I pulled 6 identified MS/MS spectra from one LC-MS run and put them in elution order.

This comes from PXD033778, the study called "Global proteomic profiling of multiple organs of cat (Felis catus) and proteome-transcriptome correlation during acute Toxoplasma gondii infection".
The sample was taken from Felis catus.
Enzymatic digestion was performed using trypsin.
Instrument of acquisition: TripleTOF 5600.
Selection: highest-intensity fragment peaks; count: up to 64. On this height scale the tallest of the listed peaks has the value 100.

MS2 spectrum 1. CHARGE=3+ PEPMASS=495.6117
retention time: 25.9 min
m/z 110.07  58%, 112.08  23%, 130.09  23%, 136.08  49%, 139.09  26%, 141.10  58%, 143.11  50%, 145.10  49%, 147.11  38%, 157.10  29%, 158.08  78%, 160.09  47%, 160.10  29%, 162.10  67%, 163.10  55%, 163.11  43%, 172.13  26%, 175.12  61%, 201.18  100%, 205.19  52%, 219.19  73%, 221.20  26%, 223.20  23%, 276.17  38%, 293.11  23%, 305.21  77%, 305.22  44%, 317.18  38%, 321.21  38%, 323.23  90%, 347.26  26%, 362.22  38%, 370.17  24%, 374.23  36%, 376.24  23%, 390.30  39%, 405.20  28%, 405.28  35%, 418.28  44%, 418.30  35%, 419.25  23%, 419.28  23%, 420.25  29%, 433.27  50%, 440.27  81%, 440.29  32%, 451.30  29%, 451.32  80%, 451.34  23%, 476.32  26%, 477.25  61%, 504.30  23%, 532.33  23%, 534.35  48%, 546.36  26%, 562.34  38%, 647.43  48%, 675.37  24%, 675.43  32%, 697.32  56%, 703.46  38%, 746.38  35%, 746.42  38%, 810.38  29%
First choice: [iTRAQ8plex]-ISGLIYEETR (99%)
Error: -3.8 ppm
Stretches of unproven order: S2-G3, Y6-E7
Interpreted peaks:
intact tag 305.21
y1 175.12
y5 697.32
imm(Y) 136.08
a3 534.35
a1 390.30
y2 276.17
b3 562.34
b1 418.30
b4 675.43
y6 810.38
y3 405.20

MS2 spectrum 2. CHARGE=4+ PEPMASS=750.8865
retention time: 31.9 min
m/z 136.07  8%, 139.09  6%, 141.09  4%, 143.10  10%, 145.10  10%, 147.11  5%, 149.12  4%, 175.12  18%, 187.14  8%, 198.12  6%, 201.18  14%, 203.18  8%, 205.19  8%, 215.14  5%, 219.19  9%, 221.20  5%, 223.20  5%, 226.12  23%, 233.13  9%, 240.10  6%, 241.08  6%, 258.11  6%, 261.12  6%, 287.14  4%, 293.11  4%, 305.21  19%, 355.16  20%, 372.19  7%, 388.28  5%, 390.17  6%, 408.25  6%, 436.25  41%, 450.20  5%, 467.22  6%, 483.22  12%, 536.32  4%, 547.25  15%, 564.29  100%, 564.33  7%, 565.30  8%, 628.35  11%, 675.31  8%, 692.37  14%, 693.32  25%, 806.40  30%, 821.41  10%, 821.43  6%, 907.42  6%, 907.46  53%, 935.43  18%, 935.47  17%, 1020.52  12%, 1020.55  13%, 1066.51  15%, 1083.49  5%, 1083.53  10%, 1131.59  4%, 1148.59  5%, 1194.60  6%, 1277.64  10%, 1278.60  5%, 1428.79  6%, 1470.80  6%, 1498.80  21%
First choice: [iTRAQ8plex]-MQQENMK[iTRAQ8plex]PQEQLTLEPYER (99%)
Error: -4.6 ppm
Stretches of unproven order: N5-M6, P8-Q9, Y17-E18
Interpreted peaks:
y4 564.29
y7 907.46
b1 436.25
y6 806.40
y5 693.32
internal PQ 226.12
b7 1498.80
internal PQE 355.16
y1 175.12
y4-NH3 547.25
b6 1066.51
b3 692.37
internal PQEQ 483.22
y8 1020.52
b4 821.41
y10 1277.64
internal PY-CO 233.13
imm(Y) 136.07
internal LT-CO 187.14
y5-H2O 675.31
internal QE 258.11
internal QE-H2O 240.10
y3 467.22
a7 1470.80
internal PY 261.12
internal PQ-CO 198.12
a1 408.25
internal LT 215.14
y9 1148.59
y3-NH3 450.20
internal YE 293.11
y2-NH3 287.14
y9-NH3 1131.59
a2 536.32

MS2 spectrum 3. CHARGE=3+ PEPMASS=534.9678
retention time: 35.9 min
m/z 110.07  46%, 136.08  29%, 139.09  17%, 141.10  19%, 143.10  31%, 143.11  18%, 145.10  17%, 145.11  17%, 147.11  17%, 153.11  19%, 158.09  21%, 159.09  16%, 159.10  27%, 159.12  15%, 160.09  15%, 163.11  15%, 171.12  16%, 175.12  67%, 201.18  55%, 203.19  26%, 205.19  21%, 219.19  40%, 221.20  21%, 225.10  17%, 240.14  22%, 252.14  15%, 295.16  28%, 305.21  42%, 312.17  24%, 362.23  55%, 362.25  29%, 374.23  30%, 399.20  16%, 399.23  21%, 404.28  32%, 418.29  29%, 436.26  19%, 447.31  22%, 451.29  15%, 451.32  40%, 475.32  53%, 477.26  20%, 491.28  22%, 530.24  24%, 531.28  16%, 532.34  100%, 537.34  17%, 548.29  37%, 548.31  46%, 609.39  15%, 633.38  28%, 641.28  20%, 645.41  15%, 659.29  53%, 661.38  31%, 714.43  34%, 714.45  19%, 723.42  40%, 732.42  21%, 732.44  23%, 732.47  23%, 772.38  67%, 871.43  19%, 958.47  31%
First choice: [iTRAQ8plex]-GIGISVLEMSHR (99%)
Error: -3.1 ppm
Stretches of unproven order: M9-S10
Interpreted peaks:
b3 532.34
y1 175.12
y6 772.38
b1 362.23
b2 475.32
y5 659.29
imm(H) 110.07
intact tag 305.21
y8 958.47
y2-NH3 295.16
y2 312.17
y4 530.24
b5 732.47
y1-NH3 158.09
y5-H2O 641.28
b5-H2O 714.45
b4 645.41

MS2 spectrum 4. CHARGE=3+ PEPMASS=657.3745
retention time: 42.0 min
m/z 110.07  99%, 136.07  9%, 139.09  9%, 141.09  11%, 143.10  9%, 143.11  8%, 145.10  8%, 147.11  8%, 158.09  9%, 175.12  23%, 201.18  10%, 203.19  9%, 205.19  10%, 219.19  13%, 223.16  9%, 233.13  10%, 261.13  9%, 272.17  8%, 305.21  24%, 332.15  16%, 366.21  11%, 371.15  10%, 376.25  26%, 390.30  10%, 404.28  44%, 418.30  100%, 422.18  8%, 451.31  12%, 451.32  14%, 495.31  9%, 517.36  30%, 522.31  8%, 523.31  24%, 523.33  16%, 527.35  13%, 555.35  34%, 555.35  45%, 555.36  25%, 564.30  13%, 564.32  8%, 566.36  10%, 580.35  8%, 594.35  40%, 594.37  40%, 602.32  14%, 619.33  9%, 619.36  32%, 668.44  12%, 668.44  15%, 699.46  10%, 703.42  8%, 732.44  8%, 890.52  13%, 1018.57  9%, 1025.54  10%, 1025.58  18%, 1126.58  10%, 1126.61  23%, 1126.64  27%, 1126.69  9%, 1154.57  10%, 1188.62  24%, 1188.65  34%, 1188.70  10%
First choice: [iTRAQ8plex]-AFAHITGGGLLENIPR (99%)
Error: -1.8 ppm
Stretches of unproven order: G7-I14
Interpreted peaks:
imm(H) 110.07
b3 594.35
b1 376.25
b2 523.31
y1 175.12
y11 1126.61
y10 1025.58
b4++ 366.21
a3 566.36
y1-NH3 158.09
a2 495.31
y2 272.17

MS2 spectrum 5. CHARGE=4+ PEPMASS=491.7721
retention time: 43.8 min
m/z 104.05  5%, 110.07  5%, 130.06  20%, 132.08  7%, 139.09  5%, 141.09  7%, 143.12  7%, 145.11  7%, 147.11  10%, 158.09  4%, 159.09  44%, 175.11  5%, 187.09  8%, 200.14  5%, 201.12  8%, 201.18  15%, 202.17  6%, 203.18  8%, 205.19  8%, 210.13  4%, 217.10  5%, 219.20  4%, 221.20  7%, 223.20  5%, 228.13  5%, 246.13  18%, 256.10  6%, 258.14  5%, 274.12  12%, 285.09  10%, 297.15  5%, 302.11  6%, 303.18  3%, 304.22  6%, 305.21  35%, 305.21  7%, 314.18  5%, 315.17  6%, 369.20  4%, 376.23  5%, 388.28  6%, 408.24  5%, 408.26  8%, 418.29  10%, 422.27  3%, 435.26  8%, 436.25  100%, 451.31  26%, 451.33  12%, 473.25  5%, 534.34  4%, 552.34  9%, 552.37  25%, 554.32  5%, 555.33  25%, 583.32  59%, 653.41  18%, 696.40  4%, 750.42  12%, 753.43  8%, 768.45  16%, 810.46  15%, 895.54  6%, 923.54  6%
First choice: [iTRAQ8plex]-MFIGGLSWDTTK[iTRAQ8plex] (99%)
Error: -5.4 ppm
Stretches of unproven order: S7-W8
Interpreted peaks:
b1 436.25
b2 583.32
imm(W) 159.09
a2 555.33
y2 552.37
y3 653.41
internal SW-CO 246.13
y4 768.45
b5 810.46
internal SW 274.12
y1 451.33
y4-H2O 750.42
a1 408.26
b4 753.43
internal WD 302.11
b6 923.54
imm(M) 104.05
b3 696.40

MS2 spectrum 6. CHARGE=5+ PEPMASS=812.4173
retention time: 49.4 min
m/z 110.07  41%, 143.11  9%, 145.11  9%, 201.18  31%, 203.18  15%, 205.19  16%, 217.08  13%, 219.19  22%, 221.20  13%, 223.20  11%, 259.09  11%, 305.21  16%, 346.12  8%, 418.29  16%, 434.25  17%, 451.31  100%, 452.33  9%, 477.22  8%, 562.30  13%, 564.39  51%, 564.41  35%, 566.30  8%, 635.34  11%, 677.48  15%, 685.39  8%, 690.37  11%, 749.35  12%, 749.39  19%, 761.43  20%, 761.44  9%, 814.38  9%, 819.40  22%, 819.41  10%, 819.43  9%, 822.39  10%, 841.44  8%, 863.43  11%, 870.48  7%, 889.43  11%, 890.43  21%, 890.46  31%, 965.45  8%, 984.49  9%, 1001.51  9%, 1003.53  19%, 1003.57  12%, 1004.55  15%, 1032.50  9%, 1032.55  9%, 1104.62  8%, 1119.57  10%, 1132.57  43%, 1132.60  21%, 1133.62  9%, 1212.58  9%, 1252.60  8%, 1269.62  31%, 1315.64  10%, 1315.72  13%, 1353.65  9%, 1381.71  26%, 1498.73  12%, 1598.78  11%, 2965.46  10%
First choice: [iTRAQ8plex]-EQQEAIEHIDEVQNEIDRLNEQASEEILK[iTRAQ8plex] (99%)
Error: -4.9 ppm
Stretches of unproven order: I9-D10, E11-V12, Q13-N14, E15-Q22, A23-E26
Interpreted peaks:
y1 451.31
b7 1132.57
imm(H) 110.07
y2 564.41
b5 890.46
b8 1269.62
b6 1003.53
b10++ 749.39
b1 434.25
intact tag 305.21
y3 677.48
b2 562.30
b12++ 863.43
b3 690.37
b4 819.41
b22 2965.46
b14++ 984.49
internal SEE 346.12
b8-NH3 1252.60